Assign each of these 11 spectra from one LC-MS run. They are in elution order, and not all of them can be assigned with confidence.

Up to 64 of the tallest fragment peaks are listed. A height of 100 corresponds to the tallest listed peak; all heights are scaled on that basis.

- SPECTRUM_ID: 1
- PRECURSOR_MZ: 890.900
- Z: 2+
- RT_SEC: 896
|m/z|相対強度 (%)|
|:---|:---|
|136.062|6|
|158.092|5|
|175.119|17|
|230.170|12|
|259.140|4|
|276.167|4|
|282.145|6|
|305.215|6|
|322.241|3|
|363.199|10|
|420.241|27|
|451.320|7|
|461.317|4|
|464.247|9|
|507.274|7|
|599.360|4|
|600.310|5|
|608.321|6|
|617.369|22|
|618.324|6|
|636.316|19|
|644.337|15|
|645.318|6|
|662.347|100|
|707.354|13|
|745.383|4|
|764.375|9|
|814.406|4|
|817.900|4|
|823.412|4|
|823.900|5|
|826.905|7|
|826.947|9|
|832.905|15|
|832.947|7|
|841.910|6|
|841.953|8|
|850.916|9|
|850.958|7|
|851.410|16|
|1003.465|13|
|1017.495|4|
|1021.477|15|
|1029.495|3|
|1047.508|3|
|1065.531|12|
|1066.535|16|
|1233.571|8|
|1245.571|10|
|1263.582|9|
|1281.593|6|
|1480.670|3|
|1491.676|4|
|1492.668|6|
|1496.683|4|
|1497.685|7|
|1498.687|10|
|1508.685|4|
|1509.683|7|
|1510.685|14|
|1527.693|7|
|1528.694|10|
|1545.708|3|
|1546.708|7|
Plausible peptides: {"[TMTpro]-DSEAGSST[Phospho]PTTSTR": "secure, 98%"}
Explained peaks: 158.092 = y1-NH3+; 175.119 = y1+; 259.140 = y2-NH3+; 276.167 = y2+; 305.215 = cleaved tag; 363.199 = y3+; 420.241 = b1+; 464.247 = y4+; 507.274 = b2+; 608.321 = a3+; 636.316 = b3+; 644.337 = y6-H2O+; 645.318 = y6-NH3+; 662.347 = y6+; 707.354 = b4+; 745.383 = y7-H3PO4+; 764.375 = b5+; 823.412 = a6+; 841.910 = prec-H3PO4++; 851.410 = b6+; 1021.477 = b8-H3PO4+; 1047.508 = y11-H3PO4+; 1263.582 = y13-H3PO4+

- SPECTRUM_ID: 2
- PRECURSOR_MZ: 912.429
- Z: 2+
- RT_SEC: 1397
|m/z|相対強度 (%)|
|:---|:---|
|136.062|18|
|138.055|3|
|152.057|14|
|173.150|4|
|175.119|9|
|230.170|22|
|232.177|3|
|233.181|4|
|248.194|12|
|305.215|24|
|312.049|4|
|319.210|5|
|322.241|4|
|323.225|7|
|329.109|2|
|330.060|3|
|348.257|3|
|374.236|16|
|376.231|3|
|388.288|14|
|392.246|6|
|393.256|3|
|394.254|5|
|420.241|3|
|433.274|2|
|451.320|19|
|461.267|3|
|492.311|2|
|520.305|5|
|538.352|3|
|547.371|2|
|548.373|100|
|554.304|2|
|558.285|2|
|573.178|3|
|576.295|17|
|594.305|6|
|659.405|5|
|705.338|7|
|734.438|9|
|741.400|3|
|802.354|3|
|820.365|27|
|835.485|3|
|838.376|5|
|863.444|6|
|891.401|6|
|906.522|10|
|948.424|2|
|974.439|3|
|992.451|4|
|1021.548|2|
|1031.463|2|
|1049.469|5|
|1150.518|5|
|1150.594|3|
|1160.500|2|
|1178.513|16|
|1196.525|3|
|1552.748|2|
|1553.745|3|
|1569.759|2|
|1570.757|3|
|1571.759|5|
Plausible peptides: {"[TMTpro]-SS[Phospho]DEDATGEPK[TMTpro]": "favoured, 70%", "[TMTpro]-S[Phospho]SDEDATGEPK[TMTpro]": "outside chance, 30%"}
Positional isomers that this scan does not fully resolve.
Explained peaks for the first candidate: 305.215 = cleaved tag; 392.246 = b1+; 451.320 = y1+; 461.267 = b2-H3PO4+; 548.373 = y2+; 576.295 = b3-H3PO4+; 659.405 = y3-H2O+; 705.338 = b4-H3PO4+; 734.438 = y4+; 820.365 = b5-H3PO4+; 835.485 = y5+; 863.444 = prec-H3PO4++; 891.401 = b6-H3PO4+; 906.522 = y6+; 992.451 = b7-H3PO4+; 1021.548 = y7+; 1049.469 = b8-H3PO4+; 1150.594 = y8+; 1178.513 = b9-H3PO4+

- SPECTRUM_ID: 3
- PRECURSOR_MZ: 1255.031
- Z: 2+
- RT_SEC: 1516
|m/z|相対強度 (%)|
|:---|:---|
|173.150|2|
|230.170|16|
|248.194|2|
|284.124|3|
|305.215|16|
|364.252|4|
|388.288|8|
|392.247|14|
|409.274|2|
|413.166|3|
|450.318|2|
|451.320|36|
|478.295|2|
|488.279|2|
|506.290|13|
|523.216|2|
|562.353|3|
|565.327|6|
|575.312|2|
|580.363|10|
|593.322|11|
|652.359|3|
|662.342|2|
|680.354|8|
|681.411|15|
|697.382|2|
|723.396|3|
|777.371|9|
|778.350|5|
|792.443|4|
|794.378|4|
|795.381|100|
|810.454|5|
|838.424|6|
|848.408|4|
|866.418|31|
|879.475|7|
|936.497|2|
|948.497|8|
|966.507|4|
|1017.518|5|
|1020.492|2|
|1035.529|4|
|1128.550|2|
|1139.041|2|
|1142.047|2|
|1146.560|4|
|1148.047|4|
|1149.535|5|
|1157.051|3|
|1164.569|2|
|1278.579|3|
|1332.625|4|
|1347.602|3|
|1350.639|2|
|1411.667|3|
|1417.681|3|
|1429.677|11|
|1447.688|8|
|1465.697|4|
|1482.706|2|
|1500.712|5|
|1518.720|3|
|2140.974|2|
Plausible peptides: {"[TMTpro]-SNSSDAPGEES[Phospho]SS[Phospho]ETEK[TMTpro]": "probable, 85%", "[TMTpro]-SNSSDAPGEES[Phospho]S[Phospho]SETEK[TMTpro]": "outside chance, 10%"}
Positional isomers that this scan does not fully resolve.
Explained peaks for the first candidate: 284.124 = internal DAP; 305.215 = cleaved tag; 364.252 = a1+; 392.247 = b1+; 413.166 = internal PGEE; 451.320 = y1+; 478.295 = a2+; 488.279 = b2-H2O+; 506.290 = b2+; 562.353 = y2-H2O+; 565.327 = a3+; 575.312 = b3-H2O+; 580.363 = y2+; 593.322 = b3+; 652.359 = a4+; 662.342 = b4-H2O+; 680.354 = b4+; 681.411 = y3+; 777.371 = b5-H2O+; 778.350 = b5-NH3+; 792.443 = y4-H2O+; 795.381 = b5+; 810.454 = y4+; 838.424 = a6+; 848.408 = b6-H2O+; 866.418 = b6+; 879.475 = y5-H3PO4+; 966.507 = y6-H3PO4+; 1020.492 = b8+; 1149.535 = b9+; 1278.579 = b10+; 1347.602 = b11-H3PO4+

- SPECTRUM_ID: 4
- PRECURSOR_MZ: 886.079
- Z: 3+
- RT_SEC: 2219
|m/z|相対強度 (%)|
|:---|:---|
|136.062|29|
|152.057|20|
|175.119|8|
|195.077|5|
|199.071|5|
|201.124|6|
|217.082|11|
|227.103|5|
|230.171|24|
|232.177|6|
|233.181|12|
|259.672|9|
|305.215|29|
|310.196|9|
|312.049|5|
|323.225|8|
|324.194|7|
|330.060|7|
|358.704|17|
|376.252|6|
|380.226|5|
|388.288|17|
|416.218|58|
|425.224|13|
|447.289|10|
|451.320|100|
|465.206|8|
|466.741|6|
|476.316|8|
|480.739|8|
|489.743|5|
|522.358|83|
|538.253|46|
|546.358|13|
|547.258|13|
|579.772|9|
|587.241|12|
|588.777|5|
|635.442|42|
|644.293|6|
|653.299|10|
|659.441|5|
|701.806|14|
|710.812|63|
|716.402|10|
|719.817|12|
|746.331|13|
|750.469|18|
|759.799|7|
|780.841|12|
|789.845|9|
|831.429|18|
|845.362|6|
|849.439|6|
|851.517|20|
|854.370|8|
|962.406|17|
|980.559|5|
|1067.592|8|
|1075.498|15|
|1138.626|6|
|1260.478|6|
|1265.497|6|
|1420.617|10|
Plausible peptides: {"[TMTpro]-GRES[Phospho]DEDTEDASETDLAK[TMTpro]": "secure, 99%"}
Explained peaks: 199.071 = internal DT-H2O; 217.082 = internal DT; 259.672 = b2++; 305.215 = cleaved tag; 324.194 = b3++; 358.704 = b4-H3PO4++; 416.218 = b5-H3PO4++; 451.320 = y1+; 465.206 = b5++; 480.739 = b6-H3PO4++; 522.358 = y2+; 538.253 = b7-H3PO4++; 587.241 = b7++; 588.777 = b8-H3PO4++; 635.442 = y3+; 653.299 = b9-H3PO4++; 710.812 = b10-H3PO4++; 716.402 = b4-H3PO4+; 746.331 = b11-H3PO4++; 750.469 = y4+; 759.799 = b10++; 789.845 = b12-H3PO4++; 831.429 = b5-H3PO4+; 851.517 = y5+; 854.370 = b13-H3PO4++; 962.406 = b15-H3PO4++; 980.559 = y6+; 1067.592 = y7+; 1075.498 = b7-H3PO4+; 1138.626 = y8+; 1420.617 = b10-H3PO4+

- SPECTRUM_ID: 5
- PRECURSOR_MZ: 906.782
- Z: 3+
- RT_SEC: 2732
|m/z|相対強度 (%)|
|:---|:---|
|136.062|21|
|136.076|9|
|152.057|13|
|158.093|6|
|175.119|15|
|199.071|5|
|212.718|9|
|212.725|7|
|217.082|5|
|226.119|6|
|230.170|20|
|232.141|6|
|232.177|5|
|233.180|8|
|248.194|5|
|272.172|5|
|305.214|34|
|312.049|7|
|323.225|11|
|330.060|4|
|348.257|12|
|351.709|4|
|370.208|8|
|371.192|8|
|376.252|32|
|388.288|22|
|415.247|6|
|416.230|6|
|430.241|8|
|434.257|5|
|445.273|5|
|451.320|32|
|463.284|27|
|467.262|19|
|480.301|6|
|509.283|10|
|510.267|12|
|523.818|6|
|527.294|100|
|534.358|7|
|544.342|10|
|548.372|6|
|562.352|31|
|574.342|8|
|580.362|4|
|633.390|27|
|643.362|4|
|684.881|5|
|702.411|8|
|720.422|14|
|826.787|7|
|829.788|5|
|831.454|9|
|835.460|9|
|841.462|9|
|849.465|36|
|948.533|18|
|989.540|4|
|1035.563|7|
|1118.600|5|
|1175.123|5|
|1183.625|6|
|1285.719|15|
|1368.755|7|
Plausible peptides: {"[TMTpro]-ASVASEVSTTS[Phospho]S[Phospho]TSK[TMTpro]PPTGR": "outside chance, 30%", "[TMTpro]-ASVASEVST[Phospho]TSS[Phospho]TSK[TMTpro]PPTGR": "outside chance, 15%", "[TMTpro]-ASVASEVSTT[Phospho]S[Phospho]STSK[TMTpro]PPTGR": "outside chance, 10%", "[TMTpro]-ASVASEVST[Phospho]TS[Phospho]STSK[TMTpro]PPTGR": "outside chance, 10%"}
Positional isomers that this scan does not fully resolve.
Explained peaks for the first candidate: 158.093 = y1-NH3+; 175.119 = y1+; 199.071 = internal SE-H2O; 217.082 = internal SE; 232.141 = y2+; 305.214 = cleaved tag; 348.257 = a1+; 376.252 = b1+; 430.241 = y4+; 445.273 = b2-H2O+; 463.284 = b2+; 480.301 = y6++; 509.283 = y5-H2O+; 510.267 = y5-NH3+; 523.818 = y7++; 527.294 = y5+; 534.358 = a3+; 544.342 = b3-H2O+; 562.352 = b3+; 574.342 = y8++; 633.390 = b4+; 702.411 = b5-H2O+; 720.422 = b5+; 831.454 = b6-H2O+; 849.465 = b6+; 948.533 = b7+; 1035.563 = b8+; 1118.600 = b9-H2O+

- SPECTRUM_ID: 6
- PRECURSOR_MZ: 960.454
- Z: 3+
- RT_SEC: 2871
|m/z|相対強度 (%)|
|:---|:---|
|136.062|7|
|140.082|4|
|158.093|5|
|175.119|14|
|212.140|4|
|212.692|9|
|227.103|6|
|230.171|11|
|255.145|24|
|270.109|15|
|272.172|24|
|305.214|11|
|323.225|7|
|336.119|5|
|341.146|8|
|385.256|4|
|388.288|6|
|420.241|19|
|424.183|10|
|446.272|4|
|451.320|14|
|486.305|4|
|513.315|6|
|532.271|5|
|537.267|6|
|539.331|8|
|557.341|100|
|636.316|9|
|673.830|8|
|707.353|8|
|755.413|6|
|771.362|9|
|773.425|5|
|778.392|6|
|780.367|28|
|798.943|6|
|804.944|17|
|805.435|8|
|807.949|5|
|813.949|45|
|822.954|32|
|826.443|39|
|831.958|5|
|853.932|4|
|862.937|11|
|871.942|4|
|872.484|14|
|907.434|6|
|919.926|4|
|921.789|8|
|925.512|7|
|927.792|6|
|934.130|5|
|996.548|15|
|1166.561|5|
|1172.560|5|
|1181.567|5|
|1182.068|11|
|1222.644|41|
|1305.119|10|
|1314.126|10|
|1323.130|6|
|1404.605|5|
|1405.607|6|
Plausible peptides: {"[TMTpro]-DSEAAERGPEGSS[Phospho]PEAVPGDATIPR": "probable, 95%", "[TMTpro]-DSEAAERGPEGS[Phospho]SPEAVPGDATIPR": "outside chance, 5%"}
Positional isomers that this scan does not fully resolve.
Explained peaks for the first candidate: 158.093 = y1-NH3+; 175.119 = y1+; 227.103 = internal PE; 255.145 = y2-NH3+; 270.109 = internal PGD; 272.172 = y2+; 305.214 = cleaved tag; 341.146 = internal GPEG; 385.256 = y3+; 420.241 = b1+; 486.305 = y4+; 532.271 = b7++; 539.331 = y5-H2O+; 557.341 = y5+; 636.316 = b3+; 673.830 = b10++; 707.353 = b4+; 778.392 = b5+; 780.367 = b13-H3PO4++; 826.443 = y8+; 907.434 = b6+; 925.512 = y9+; 927.792 = prec-H3PO4+++; 996.548 = y10+; 1181.567 = y24-H3PO4++; 1182.068 = y24-H3PO4++ iso1; 1222.644 = y12+

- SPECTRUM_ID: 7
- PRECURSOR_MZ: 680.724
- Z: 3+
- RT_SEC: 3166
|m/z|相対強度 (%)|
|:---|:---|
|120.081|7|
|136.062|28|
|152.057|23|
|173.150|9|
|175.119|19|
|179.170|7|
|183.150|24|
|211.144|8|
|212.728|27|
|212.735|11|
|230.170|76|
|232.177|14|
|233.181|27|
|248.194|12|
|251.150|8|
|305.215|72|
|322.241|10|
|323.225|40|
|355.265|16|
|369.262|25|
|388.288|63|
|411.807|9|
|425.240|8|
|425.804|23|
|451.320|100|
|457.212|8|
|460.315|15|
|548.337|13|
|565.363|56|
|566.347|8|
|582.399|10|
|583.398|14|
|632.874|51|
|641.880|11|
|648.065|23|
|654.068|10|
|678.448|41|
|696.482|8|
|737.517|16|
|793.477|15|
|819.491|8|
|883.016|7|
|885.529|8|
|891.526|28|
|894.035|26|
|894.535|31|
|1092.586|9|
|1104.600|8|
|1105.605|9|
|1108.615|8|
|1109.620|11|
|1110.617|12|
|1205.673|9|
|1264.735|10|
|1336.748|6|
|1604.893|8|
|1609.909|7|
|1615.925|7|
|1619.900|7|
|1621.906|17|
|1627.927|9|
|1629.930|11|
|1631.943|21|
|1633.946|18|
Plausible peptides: {"[TMTpro]-K[TMTpro]IS[Phospho]TEDINK[TMTpro]": "probable, 95%"}
Explained peaks: 305.215 = cleaved tag; 369.262 = b1++; 425.804 = b2++; 451.320 = y1+; 460.315 = b3-H3PO4++; 548.337 = y2-NH3+; 565.363 = y2+; 632.874 = b6-H3PO4++; 648.065 = prec-H3PO4+++; 678.448 = y3+; 737.517 = b1+; 793.477 = y4+; 1092.586 = y7-H3PO4+; 1205.673 = y8-H3PO4+; 1264.735 = b6-H3PO4+

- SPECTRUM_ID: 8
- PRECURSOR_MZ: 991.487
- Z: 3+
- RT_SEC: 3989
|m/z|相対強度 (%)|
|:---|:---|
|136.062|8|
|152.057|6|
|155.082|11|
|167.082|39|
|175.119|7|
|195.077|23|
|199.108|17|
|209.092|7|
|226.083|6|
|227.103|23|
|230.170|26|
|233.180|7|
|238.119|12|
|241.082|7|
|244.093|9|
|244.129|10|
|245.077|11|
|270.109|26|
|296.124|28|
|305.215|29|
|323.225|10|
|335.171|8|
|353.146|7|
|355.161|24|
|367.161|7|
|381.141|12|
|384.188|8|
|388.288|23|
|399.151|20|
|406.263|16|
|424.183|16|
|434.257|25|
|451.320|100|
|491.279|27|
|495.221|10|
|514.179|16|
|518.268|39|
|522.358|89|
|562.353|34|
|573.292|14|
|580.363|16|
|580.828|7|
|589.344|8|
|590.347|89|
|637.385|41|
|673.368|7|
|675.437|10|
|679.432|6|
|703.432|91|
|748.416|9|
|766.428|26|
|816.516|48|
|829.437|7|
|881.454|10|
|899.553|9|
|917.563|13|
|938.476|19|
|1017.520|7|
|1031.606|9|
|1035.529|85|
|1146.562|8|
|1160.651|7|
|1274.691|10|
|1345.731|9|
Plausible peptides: {"[TMTpro]-EGVILTNENAAS[Phospho]PEQPGDEDAK[TMTpro]": "secure, 99%"}
Explained peaks: 155.082 = internal PG; 199.108 = internal PE-CO; 209.092 = internal PE-H2O; 226.083 = internal NE-H2O; 227.103 = internal PE; 244.093 = internal NE; 245.077 = internal DE; 270.109 = internal PGD; 305.215 = cleaved tag; 355.161 = internal PEQ; 399.151 = internal PGDE; 406.263 = a1+; 434.257 = b1+; 451.320 = y1+; 491.279 = b2+; 514.179 = internal PGDED; 518.268 = y7++; 522.358 = y2+; 562.353 = a3+; 573.292 = y8-H2O++; 590.347 = b3+; 637.385 = y3+; 675.437 = a4+; 703.432 = b4+; 748.416 = y4-H2O+; 766.428 = y4+; 816.516 = b5+; 881.454 = y5+; 899.553 = b6-H2O+; 917.563 = b6+; 938.476 = y6+; 1017.520 = y7-H2O+; 1031.606 = b7+; 1035.529 = y7+; 1146.562 = y8-NH3+; 1160.651 = b8+; 1274.691 = b9+; 1345.731 = b10+

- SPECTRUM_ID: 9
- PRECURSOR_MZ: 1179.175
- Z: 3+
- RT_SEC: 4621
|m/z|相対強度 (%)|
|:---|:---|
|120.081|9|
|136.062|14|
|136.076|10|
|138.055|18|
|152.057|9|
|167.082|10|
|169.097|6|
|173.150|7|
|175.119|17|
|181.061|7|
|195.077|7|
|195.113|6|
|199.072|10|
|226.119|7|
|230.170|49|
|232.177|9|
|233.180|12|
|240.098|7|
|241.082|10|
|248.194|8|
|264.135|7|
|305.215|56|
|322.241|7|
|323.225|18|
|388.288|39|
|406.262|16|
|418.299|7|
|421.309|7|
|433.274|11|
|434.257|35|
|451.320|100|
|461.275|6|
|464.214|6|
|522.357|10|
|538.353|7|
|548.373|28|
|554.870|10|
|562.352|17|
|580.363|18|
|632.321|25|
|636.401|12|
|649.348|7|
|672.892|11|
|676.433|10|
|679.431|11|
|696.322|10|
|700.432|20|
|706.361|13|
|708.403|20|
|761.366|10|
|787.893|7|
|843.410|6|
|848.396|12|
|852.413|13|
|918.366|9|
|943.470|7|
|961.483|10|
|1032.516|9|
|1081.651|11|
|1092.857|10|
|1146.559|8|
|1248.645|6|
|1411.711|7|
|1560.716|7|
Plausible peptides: {"[TMTpro]-EM[Oxidation]DES[Phospho]LANLSEDEYYS[Phospho]EEERNAK[TMTpro]": "probable, 85%", "[TMTpro]-EM[Oxidation]DESLANLS[Phospho]EDEYYS[Phospho]EEERNAK[TMTpro]": "outside chance, 5%"}
Positional isomers that this scan does not fully resolve.
Explained peaks for the first candidate: 136.076 = imm. Y; 305.215 = cleaved tag; 406.262 = a1+; 434.257 = b1+; 451.320 = y1+; 461.275 = y5++; 522.357 = y2+; 632.321 = b3-CH4SO+; 636.401 = y3+; 696.322 = b3+; 706.361 = y9-H3PO4++; 761.366 = b4-CH4SO+; 787.893 = y10-H3PO4++; 852.413 = y11-H3PO4++; 1248.645 = y8-H3PO4+; 1411.711 = y9-H3PO4+

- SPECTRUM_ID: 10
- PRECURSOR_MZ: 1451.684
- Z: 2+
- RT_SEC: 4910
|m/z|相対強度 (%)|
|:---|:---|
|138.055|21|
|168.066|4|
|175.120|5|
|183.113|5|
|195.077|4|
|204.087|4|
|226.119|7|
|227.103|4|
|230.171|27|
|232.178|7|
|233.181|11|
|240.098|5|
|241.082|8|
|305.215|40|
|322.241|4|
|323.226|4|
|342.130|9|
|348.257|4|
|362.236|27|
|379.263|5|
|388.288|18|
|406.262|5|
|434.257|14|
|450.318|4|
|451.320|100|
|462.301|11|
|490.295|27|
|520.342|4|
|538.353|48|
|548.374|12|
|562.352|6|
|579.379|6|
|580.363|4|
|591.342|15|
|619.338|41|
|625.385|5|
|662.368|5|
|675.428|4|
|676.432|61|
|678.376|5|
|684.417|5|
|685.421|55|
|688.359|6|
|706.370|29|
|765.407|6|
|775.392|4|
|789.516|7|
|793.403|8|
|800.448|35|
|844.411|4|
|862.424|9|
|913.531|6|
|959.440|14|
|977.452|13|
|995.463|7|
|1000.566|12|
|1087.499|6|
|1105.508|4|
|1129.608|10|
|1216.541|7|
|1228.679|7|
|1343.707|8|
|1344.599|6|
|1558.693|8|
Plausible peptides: {"[TMTpro]-GQESSS[Phospho]DQEQVDVESIDFSK[TMTpro]": "probable, 95%"}
Explained peaks: 305.215 = cleaved tag; 362.236 = b1+; 451.320 = y1+; 462.301 = a2+; 490.295 = b2+; 520.342 = y2-H2O+; 538.353 = y2+; 591.342 = a3+; 619.338 = b3+; 678.376 = a4+; 685.421 = y3+; 688.359 = b4-H2O+; 706.370 = b4+; 765.407 = a5+; 775.392 = b5-H2O+; 793.403 = b5+; 800.448 = y4+; 862.424 = b6-H3PO4+; 913.531 = y5+; 977.452 = b7-H3PO4+; 1000.566 = y6+; 1105.508 = b8-H3PO4+; 1129.608 = y7+; 1228.679 = y8+; 1343.707 = y9+

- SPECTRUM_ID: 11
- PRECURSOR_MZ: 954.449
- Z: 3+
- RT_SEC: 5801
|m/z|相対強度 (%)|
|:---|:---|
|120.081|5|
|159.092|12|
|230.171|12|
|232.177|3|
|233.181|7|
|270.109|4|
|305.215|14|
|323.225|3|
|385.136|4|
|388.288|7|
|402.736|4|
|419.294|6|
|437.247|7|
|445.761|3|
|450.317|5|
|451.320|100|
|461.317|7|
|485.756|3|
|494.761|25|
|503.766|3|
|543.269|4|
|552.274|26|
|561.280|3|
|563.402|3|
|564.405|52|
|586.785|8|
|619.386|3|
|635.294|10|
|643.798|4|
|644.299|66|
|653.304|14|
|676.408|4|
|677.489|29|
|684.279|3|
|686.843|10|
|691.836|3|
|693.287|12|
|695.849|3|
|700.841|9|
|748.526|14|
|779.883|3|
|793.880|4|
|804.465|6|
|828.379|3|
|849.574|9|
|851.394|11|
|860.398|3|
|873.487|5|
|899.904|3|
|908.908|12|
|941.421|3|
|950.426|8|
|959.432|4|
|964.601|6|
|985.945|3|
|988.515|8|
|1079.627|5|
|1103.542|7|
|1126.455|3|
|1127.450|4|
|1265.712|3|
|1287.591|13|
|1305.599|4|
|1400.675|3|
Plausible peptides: {"[TMTpro]-RGTGQS[Phospho]DDS[Phospho]DIWDDTALIK[TMTpro]": "secure, 99%"}
Explained peaks: 159.092 = imm. W; 305.215 = cleaved tag; 402.736 = b5++; 437.247 = b6-H3PO4++; 451.320 = y1+; 461.317 = b1+; 494.761 = b7-H3PO4++; 552.274 = b8-H3PO4++; 564.405 = y2+; 619.386 = b3+; 676.408 = b4+; 677.489 = y3+; 693.287 = b10-H3PO4++; 748.526 = y4+; 804.465 = b5+; 849.574 = y5+; 873.487 = b6-H3PO4+; 964.601 = y6+; 988.515 = b7-H3PO4+; 1079.627 = y7+; 1103.542 = b8-H3PO4+; 1265.712 = y8+

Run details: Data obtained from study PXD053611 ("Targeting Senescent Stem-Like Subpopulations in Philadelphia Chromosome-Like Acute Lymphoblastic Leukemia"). Source organism: Mus musculus. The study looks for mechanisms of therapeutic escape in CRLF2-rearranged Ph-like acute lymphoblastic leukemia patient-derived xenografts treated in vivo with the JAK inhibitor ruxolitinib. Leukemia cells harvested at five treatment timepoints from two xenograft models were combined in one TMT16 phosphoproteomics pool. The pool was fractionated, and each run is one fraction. Experimental condition: run type: fraction series; material: leukemia cells from xenograft; health: CRLF2-rearranged Ph-like B-cell acute lymphoblastic leukemia; treatment: ruxolitinib in vivo; extract: TiO2 phosphopeptide enrichment; mixed channels: ruxolitinib 0, 3, 7, 28, 56 days in two xenograft models; fraction: 5. Digestion: trypsin. Which instrument and fragmentation? Q Exactive HF and HCD.